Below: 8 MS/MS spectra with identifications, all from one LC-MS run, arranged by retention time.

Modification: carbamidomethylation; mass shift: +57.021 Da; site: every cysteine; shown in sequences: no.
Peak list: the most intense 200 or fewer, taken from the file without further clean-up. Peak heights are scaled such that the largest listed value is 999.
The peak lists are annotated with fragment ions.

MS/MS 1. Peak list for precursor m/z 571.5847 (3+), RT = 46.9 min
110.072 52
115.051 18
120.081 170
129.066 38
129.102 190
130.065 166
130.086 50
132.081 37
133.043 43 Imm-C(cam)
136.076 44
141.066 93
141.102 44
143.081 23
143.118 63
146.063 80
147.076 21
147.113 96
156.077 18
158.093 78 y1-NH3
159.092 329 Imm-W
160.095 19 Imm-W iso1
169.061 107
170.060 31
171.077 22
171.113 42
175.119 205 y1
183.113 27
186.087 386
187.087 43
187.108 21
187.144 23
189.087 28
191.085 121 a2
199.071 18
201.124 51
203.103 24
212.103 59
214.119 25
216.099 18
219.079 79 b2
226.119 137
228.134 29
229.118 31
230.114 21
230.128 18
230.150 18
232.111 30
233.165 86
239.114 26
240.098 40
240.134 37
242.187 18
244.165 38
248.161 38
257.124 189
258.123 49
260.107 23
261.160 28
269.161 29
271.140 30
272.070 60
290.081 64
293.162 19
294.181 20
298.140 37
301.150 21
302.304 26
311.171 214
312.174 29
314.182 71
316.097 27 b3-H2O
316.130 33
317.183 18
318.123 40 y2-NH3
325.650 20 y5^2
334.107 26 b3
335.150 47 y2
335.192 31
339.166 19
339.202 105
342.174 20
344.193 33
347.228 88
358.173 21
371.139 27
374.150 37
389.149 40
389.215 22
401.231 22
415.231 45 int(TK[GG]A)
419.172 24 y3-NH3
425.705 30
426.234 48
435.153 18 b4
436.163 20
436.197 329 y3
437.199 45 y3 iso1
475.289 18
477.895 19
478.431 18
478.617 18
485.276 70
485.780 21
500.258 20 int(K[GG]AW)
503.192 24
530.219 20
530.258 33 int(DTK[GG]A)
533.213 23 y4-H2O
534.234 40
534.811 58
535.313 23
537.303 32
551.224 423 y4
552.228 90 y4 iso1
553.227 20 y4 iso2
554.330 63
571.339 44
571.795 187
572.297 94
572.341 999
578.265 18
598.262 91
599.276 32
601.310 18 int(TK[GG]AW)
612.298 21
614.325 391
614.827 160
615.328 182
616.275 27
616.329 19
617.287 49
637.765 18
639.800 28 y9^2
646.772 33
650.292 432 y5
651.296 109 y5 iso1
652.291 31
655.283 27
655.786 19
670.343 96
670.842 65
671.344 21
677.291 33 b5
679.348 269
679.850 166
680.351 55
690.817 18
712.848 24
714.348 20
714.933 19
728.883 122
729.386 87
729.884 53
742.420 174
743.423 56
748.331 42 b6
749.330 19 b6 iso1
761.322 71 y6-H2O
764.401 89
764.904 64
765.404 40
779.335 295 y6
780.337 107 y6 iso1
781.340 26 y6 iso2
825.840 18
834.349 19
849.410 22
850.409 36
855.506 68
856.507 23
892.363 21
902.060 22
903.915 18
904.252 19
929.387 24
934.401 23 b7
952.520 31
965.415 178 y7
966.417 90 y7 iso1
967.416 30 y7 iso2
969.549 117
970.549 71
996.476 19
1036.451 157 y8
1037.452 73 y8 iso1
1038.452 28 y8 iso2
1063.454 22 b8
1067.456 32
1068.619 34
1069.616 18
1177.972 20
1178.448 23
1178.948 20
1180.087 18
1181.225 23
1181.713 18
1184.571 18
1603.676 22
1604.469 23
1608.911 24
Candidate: MSDTK[GG]AWEVDTCR - 0.99
Calculated monoisotopic mass: 1711.7294 Da | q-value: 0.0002 | Taxon: Phaffia rhodozyma | Observed mass: 1711.732 Da

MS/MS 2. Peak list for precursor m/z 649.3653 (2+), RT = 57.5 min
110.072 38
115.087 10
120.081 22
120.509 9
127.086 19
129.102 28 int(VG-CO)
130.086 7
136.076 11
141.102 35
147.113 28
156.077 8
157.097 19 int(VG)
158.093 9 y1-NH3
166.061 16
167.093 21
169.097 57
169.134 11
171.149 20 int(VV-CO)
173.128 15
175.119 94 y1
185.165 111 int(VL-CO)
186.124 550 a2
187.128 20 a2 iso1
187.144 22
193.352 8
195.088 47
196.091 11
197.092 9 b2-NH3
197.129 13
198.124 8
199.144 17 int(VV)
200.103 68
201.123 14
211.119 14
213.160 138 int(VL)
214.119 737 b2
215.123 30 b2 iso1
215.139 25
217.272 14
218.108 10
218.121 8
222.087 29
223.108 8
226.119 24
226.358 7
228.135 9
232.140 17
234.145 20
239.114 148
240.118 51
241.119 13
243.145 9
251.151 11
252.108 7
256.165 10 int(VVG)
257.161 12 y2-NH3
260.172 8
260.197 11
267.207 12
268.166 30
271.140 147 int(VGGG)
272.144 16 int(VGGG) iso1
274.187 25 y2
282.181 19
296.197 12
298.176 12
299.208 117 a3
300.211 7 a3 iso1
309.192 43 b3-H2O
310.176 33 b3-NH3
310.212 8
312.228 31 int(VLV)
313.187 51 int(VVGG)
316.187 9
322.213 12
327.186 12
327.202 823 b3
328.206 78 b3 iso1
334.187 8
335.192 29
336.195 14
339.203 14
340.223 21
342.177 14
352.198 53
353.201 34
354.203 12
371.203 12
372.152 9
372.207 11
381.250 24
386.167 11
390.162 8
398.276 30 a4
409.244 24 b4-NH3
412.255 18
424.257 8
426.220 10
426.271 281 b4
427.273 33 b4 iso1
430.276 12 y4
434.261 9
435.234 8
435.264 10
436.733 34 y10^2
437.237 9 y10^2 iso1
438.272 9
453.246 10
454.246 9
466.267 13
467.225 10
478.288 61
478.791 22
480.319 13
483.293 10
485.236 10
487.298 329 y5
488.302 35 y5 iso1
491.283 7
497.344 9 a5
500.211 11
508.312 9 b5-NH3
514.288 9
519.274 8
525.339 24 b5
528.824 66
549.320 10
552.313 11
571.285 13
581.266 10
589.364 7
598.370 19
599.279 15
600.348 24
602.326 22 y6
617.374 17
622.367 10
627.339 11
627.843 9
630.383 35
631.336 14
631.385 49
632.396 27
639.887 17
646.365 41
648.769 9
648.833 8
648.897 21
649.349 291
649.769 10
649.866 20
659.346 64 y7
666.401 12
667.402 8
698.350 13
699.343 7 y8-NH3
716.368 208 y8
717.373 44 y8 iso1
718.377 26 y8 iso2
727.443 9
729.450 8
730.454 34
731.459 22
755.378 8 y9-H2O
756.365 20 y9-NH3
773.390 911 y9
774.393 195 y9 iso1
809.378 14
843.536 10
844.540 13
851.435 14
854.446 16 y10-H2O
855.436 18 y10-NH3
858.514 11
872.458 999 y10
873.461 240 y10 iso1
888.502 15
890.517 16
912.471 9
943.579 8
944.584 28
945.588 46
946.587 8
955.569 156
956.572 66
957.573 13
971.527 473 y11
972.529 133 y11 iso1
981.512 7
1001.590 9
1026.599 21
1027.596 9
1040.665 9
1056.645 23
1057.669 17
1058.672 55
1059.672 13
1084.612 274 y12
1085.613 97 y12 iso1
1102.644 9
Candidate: NVLVVGGGDGGVVR - 0.99
Calculated monoisotopic mass: 1296.7150 Da | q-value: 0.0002 | Taxon: Phaffia rhodozyma | Observed mass: 1296.716 Da
Probably co-isolated: THLTIVPVVTSK, charge 2, m/z 647.89; its peaks: y1 147.113, y2 234.145, b2 239.114, y3 335.192, b3 352.198, y4 434.261, b4 453.246, y6 630.383, y7 729.450, y9 943.579

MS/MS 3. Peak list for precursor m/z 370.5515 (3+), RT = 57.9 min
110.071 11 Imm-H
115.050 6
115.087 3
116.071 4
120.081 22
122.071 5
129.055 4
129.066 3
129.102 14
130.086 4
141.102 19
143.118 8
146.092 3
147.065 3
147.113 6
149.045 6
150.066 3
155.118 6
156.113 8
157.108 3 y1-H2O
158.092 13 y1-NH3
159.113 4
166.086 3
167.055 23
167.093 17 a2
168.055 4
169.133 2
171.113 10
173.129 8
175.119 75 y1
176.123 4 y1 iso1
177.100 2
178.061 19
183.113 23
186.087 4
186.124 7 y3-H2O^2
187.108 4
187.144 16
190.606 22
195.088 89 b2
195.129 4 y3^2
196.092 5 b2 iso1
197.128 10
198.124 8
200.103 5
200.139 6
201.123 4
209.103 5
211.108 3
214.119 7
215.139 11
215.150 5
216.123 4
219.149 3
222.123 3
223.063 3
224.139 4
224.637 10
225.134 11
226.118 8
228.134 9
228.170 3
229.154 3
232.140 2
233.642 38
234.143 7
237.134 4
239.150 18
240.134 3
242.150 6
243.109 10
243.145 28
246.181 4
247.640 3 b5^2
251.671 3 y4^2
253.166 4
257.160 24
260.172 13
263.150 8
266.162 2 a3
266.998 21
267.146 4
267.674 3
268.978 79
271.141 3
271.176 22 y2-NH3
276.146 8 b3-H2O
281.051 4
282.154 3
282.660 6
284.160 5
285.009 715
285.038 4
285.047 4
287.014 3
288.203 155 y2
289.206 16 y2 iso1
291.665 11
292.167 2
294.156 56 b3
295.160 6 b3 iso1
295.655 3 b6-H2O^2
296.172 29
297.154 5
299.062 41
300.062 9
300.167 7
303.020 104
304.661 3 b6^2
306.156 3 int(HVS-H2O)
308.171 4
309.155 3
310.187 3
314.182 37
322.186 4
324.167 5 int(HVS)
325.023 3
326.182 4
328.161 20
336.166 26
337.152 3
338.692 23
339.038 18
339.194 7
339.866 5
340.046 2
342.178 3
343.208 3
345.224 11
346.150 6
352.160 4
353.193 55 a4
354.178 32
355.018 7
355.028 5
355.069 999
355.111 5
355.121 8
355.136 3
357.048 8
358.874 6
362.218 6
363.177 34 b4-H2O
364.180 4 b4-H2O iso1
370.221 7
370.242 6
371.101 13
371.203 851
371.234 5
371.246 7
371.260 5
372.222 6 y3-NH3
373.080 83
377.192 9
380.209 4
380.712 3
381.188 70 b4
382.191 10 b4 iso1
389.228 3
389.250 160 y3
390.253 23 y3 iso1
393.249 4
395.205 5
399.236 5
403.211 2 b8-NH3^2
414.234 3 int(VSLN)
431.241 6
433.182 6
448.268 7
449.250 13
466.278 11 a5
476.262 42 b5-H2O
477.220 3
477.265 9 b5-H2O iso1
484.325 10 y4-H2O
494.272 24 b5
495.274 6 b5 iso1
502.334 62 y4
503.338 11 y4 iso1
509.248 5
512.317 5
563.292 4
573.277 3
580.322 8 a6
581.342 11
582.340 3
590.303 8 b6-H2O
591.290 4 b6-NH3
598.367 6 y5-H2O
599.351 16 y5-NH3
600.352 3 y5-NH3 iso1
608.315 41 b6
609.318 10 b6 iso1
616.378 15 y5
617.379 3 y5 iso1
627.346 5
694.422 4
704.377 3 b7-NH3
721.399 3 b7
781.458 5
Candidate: GHVSLNLTLR - 0.99
Calculated monoisotopic mass: 1108.6353 Da | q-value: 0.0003 | Taxon: Phaffia rhodozyma | Observed mass: 1108.633 Da

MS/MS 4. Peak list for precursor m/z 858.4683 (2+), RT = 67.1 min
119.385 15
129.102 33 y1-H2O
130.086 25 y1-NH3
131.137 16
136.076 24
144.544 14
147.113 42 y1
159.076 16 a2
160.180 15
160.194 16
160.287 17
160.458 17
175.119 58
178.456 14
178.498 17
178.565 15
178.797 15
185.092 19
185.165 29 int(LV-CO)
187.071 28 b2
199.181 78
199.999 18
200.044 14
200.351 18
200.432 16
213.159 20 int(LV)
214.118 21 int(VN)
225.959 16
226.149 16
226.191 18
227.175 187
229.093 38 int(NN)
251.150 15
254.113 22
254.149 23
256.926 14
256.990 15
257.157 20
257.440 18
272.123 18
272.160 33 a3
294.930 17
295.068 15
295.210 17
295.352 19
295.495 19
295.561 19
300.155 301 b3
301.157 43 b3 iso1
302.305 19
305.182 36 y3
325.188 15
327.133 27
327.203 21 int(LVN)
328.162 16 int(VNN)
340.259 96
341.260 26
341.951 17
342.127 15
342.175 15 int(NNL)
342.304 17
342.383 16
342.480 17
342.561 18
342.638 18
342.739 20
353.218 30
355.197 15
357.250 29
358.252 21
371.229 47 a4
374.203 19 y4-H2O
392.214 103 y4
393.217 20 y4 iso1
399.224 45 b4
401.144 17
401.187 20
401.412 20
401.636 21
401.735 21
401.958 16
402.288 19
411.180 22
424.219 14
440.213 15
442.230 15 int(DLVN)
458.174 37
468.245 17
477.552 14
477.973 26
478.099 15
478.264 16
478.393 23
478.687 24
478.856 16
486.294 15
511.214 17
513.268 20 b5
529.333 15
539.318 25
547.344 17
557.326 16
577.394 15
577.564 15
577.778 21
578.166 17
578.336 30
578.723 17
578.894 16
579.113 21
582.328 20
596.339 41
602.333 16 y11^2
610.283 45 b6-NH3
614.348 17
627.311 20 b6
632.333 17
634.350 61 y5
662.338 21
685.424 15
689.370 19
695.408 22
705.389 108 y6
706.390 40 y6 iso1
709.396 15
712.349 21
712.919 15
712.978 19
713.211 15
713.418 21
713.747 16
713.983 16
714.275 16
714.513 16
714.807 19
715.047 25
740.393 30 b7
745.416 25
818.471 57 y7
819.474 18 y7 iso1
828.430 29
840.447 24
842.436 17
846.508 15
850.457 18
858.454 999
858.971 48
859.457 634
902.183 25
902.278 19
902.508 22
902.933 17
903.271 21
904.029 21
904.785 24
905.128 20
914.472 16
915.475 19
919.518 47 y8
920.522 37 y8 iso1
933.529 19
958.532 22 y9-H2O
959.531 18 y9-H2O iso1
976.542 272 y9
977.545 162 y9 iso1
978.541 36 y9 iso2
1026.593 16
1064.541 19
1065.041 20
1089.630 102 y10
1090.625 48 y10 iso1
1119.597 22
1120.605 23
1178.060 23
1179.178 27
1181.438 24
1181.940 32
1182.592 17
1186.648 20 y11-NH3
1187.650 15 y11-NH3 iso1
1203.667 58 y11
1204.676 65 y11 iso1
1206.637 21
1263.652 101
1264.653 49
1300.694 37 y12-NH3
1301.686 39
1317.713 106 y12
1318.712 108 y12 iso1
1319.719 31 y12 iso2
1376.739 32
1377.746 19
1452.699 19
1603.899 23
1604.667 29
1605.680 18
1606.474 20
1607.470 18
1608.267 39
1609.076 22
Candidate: ADLVNNLGTIAK[GG]SGTK - 0.99
Calculated monoisotopic mass: 1714.9214 Da | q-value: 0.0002 | Taxon: Phaffia rhodozyma | Observed mass: 1714.922 Da

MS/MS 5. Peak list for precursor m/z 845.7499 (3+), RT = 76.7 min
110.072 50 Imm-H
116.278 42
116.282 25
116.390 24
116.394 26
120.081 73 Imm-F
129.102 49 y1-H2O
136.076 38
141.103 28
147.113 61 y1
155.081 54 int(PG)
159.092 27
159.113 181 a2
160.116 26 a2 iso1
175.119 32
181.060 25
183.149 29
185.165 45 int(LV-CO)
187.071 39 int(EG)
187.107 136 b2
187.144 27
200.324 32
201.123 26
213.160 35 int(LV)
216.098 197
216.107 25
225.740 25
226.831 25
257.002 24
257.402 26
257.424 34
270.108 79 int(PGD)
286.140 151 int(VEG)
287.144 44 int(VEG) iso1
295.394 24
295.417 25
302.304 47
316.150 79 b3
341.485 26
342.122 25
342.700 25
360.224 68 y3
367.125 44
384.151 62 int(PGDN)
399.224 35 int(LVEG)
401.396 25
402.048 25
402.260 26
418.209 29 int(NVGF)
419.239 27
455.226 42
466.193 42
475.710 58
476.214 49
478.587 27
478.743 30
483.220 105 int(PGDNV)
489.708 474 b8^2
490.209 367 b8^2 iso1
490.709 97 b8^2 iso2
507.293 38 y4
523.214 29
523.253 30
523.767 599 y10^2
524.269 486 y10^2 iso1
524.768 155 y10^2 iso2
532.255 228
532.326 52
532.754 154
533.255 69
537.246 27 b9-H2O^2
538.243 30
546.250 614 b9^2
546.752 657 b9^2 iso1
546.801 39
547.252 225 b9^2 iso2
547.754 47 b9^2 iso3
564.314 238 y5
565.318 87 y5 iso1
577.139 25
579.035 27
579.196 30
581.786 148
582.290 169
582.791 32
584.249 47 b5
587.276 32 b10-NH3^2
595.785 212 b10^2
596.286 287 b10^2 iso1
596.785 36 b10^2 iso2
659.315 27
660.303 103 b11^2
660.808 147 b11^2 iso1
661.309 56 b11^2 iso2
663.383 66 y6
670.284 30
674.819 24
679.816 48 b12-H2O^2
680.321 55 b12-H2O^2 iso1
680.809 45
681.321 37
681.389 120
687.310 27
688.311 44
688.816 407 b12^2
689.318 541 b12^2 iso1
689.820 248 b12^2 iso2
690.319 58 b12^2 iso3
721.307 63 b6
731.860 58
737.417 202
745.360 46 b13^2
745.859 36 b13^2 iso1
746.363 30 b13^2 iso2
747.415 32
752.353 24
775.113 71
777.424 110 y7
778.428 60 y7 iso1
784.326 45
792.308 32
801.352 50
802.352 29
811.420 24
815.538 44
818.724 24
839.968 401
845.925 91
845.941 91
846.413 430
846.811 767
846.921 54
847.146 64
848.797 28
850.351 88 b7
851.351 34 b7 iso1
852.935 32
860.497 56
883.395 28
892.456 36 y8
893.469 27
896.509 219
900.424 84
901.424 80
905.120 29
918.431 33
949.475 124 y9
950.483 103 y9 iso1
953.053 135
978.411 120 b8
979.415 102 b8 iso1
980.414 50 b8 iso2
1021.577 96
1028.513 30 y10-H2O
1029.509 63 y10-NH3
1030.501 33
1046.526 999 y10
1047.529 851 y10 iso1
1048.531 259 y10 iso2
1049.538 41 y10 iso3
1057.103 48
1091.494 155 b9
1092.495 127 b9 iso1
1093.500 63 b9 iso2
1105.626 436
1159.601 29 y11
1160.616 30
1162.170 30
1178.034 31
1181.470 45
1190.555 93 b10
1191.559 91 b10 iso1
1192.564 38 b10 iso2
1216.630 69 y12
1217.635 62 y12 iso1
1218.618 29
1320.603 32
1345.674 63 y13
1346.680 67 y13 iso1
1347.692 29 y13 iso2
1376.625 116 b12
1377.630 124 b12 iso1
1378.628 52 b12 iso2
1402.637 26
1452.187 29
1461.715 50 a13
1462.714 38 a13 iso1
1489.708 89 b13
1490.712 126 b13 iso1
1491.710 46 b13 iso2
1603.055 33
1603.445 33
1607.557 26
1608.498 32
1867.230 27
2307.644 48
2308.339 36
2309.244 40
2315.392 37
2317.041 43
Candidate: SVEMHHEQLVEGLPGDNVGFNVK - 0.99
Calculated monoisotopic mass: 2534.2224 Da | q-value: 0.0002 | Observed mass: 2534.228 Da

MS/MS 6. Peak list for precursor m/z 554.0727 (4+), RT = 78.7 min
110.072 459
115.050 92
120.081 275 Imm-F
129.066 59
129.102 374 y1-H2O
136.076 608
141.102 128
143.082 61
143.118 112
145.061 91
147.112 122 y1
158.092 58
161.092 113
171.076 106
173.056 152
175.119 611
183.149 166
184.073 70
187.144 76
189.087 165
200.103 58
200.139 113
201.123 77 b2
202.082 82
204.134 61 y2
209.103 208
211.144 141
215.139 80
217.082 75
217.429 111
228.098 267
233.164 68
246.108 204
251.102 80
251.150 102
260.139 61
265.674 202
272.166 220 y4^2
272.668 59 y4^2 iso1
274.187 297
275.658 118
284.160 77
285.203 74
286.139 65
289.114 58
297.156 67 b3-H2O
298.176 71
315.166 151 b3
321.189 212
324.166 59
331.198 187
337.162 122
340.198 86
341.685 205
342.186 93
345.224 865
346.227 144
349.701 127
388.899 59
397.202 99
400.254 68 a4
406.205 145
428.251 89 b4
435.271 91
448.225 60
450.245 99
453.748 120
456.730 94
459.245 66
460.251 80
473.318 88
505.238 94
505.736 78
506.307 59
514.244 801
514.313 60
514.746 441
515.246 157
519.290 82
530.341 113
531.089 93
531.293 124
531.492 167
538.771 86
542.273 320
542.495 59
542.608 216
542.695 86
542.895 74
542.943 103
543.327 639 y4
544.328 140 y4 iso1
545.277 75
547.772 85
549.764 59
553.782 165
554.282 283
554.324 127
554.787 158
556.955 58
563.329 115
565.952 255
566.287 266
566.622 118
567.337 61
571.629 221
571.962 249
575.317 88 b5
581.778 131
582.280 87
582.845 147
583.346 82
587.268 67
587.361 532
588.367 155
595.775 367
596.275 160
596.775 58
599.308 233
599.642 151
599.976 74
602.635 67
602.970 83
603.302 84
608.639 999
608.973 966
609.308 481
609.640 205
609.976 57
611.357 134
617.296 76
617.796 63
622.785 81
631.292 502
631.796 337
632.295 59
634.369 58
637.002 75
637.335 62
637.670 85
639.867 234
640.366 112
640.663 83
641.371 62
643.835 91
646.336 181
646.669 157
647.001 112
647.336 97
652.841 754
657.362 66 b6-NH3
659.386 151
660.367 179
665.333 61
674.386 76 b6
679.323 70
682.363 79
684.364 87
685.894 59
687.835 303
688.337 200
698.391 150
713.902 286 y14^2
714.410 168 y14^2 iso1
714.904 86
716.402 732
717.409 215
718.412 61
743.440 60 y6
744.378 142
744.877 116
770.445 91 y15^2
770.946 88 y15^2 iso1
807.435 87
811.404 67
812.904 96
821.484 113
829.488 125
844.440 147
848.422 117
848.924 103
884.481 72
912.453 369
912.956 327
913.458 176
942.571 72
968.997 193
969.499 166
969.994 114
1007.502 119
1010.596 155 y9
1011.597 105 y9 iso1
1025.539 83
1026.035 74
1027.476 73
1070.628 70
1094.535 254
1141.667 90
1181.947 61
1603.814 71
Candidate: LSNIFVIGSGSKPAVSLPK[GG]GK - 0.85; or LSNIFVIGSGSKPAVSLPKGK[GG] - 0.05
Calculated monoisotopic mass: 2212.2580 Da | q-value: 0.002 | Taxon: Phaffia rhodozyma | Observed mass: 2212.262 Da

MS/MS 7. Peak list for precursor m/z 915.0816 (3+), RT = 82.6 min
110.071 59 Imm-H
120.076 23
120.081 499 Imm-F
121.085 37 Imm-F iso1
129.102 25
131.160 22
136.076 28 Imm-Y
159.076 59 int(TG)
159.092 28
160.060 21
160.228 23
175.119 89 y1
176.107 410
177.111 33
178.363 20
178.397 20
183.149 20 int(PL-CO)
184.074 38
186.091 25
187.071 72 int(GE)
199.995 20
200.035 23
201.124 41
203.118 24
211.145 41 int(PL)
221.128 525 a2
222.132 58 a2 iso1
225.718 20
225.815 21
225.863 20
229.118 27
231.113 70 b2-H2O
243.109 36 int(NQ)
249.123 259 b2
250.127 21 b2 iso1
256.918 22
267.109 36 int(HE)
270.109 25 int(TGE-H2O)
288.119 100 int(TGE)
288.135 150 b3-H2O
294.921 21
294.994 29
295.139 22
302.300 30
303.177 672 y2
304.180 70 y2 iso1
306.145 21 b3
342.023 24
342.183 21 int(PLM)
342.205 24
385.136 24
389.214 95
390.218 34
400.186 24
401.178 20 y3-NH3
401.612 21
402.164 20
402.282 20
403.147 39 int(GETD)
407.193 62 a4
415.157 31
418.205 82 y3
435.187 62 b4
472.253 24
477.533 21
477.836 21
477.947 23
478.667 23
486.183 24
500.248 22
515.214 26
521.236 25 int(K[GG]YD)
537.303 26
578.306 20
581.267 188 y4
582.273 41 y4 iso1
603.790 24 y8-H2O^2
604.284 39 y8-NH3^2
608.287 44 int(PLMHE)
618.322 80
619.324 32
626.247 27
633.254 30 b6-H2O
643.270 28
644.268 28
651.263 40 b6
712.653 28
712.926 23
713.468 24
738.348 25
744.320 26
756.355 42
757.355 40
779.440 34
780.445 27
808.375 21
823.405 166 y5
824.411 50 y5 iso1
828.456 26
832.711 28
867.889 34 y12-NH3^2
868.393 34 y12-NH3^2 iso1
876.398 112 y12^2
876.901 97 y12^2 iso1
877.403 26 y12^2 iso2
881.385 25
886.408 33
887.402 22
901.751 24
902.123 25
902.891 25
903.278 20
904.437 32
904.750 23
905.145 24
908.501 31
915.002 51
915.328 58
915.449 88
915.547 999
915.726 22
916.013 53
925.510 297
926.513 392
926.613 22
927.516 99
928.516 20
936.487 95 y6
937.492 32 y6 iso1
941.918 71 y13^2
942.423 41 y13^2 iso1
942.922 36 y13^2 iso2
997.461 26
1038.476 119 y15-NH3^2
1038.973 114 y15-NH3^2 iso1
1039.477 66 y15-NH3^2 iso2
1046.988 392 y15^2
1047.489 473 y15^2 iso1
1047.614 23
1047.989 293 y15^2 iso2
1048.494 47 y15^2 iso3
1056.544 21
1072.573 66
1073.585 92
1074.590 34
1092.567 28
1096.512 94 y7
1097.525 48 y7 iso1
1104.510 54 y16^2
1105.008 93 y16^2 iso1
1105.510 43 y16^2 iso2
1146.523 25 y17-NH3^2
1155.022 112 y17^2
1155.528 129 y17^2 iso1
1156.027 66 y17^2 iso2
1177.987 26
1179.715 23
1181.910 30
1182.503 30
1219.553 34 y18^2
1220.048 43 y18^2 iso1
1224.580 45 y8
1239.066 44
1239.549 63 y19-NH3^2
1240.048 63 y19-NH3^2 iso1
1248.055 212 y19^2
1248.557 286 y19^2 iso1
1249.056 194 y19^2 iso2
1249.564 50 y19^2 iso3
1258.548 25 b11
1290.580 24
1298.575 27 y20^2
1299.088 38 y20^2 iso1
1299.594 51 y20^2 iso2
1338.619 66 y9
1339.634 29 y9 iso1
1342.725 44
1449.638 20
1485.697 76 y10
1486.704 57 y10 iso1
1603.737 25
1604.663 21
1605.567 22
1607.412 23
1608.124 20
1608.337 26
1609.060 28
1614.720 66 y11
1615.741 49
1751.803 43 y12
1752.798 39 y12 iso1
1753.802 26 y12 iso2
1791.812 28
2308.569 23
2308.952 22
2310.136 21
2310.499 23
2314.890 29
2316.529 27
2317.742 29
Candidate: FTGETDPLMHEFNQCLK[GG]YDQR - 0.99
Calculated monoisotopic mass: 2742.2166 Da | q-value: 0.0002 | Taxon: Phaffia rhodozyma | Observed mass: 2742.223 Da

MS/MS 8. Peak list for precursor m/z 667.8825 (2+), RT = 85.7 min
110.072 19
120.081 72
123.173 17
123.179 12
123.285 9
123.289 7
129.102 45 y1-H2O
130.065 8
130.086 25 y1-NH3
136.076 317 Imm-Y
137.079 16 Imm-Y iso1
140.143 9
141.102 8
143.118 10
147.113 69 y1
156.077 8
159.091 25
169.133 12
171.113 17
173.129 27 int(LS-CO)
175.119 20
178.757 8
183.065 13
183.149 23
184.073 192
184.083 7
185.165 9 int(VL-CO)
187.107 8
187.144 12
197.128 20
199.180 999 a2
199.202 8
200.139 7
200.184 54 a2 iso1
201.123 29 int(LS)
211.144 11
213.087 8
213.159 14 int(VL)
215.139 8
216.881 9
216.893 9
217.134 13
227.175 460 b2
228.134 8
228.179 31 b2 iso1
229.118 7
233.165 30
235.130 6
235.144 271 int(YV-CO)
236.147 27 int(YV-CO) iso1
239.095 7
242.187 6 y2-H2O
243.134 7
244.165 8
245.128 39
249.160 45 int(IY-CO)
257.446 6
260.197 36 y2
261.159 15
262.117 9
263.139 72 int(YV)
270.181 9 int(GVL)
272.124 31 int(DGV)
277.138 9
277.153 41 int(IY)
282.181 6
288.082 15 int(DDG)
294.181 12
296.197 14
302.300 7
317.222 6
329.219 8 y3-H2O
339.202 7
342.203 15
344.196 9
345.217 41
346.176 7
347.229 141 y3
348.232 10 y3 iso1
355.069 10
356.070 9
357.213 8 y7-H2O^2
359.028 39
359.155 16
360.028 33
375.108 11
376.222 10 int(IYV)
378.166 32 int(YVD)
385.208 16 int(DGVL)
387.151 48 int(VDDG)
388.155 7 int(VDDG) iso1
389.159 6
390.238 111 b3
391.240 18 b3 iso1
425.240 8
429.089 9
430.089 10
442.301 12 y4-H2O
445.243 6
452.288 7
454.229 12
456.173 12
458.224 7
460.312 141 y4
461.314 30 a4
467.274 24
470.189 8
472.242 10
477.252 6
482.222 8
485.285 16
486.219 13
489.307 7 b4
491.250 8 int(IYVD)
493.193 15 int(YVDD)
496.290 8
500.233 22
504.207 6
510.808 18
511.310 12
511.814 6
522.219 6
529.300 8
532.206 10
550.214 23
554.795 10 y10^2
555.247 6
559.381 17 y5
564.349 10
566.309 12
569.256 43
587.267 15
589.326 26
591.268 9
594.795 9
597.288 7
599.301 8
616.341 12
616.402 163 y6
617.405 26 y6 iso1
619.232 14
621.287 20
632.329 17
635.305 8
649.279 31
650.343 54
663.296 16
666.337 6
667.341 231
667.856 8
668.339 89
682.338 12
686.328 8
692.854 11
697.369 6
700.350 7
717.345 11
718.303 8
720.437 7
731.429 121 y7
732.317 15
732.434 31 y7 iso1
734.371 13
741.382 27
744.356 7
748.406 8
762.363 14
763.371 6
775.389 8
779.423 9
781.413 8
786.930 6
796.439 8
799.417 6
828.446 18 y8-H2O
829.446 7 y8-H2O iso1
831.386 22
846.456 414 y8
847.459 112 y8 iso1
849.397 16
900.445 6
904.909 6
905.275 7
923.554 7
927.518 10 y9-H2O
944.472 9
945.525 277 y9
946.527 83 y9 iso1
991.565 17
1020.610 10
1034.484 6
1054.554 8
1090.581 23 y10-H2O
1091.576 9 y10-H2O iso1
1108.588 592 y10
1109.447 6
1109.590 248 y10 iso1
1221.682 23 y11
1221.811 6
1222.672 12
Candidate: LIYVDDGVLSLK - 0.99
Calculated monoisotopic mass: 1333.7493 Da | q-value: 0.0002 | Taxon: Phaffia rhodozyma | Observed mass: 1333.750 Da

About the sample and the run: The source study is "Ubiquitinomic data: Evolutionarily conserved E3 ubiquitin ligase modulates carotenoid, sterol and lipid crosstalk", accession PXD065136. Derived from Phaffia rhodozyma. Conditions of this sample: strain: CBS 6938; genotype: wild type; material: cells; time: 12 h culture; extract: K-ε-GG ubiquitin remnant peptide enrichment. Proteins were proteolysed with trypsin. MS instrument: Q Exactive HF-X | fragmentation: HCD.